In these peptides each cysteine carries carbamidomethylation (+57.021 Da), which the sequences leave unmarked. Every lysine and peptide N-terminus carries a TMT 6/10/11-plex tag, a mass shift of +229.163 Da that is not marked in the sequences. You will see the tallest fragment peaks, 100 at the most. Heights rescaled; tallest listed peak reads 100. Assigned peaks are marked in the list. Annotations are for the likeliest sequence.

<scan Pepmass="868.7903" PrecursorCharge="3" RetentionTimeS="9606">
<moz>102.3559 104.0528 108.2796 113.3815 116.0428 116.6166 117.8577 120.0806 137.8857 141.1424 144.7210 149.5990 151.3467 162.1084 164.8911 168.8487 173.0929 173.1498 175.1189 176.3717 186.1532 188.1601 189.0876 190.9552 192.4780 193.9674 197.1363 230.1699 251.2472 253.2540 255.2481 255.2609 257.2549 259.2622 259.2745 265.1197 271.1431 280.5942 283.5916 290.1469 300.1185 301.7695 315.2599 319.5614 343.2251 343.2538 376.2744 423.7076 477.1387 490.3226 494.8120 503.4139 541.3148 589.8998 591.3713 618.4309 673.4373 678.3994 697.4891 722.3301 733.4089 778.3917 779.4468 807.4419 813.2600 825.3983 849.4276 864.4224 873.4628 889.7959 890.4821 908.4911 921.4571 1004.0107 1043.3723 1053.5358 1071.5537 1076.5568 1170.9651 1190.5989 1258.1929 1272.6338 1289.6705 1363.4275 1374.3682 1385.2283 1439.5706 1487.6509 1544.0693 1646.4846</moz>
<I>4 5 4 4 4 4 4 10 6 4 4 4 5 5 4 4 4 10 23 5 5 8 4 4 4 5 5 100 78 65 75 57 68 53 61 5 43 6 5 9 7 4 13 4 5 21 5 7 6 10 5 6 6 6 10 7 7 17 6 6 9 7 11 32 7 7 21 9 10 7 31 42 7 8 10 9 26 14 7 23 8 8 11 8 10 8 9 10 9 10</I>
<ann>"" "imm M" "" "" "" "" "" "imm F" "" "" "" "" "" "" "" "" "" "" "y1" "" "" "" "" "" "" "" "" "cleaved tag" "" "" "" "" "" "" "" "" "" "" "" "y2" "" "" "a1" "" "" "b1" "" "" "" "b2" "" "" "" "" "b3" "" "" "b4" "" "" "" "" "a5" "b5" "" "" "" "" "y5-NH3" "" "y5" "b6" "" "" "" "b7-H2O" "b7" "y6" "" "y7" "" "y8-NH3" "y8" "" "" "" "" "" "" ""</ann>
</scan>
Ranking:
1. LFTSETYMLVNWNKEDR 0.99
Modifications: only the fixed ones
Calculated monoisotopic mass: 2603.3460 Da
Mass error: +1.2 ppm
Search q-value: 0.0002
Protein's organism: Mytilus galloprovincialis
Measured neutral mass: 2603.349 Da

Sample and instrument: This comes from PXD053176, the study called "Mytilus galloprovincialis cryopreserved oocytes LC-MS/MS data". In terms of species, the sample is from Mytilus galloprovincialis. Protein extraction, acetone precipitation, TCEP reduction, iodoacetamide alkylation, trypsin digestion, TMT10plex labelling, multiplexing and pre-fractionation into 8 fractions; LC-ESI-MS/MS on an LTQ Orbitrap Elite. Digestion protease: trypsin. The experiment used LTQ Orbitrap Elite as its mass spectrometer.